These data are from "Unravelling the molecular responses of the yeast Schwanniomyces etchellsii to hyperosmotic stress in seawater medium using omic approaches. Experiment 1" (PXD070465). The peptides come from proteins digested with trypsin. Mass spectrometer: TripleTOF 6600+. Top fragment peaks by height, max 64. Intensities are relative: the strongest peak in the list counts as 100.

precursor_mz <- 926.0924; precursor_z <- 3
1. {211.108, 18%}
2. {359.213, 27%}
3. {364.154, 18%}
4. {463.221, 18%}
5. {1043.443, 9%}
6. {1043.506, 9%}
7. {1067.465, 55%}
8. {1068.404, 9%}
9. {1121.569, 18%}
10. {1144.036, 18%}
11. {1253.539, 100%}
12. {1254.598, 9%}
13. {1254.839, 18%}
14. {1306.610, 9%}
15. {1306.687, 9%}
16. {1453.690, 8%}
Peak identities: y8 at 1067.465, y10 at 1253.539, y19(2+) at 1144.036, b9 at 1121.569, b2-NH3 at 211.108, b11-NH3 at 1306.610
Leading candidate: INFDNFKLEDSSLGEDDDEFWIK (tentative)
Measured neutral mass: 2775.255 Da